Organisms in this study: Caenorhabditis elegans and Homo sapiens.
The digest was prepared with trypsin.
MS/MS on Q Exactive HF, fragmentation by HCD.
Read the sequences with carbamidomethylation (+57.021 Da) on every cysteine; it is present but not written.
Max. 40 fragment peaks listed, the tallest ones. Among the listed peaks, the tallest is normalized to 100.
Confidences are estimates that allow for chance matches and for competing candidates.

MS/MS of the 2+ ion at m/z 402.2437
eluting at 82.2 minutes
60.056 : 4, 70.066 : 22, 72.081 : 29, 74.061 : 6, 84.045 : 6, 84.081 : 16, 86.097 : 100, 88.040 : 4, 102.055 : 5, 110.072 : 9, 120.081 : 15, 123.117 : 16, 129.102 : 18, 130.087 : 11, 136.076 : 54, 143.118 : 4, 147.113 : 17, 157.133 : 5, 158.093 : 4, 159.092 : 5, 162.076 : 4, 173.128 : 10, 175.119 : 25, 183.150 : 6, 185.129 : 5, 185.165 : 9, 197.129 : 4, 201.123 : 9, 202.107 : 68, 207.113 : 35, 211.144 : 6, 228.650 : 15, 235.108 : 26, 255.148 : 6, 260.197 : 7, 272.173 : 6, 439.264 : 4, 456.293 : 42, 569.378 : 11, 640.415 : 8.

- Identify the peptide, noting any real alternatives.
  YALPLAR (0.95)

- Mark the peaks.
  immonium P 70.066
immonium L/I 86.097
immonium Y 136.076
internal AL-CO 157.133
y1-NH3 158.093
y1 175.119
internal LP-CO 183.150
internal AL 185.129
a2 207.113
internal LP 211.144
y4(2+) 228.650
b2 235.108
y4-NH3 439.264
y4 456.293
y5 569.378
y6 640.415

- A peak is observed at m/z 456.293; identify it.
  Peak at m/z 456.293, assigned y4: the last 4 residues (PLAR), charge 1+.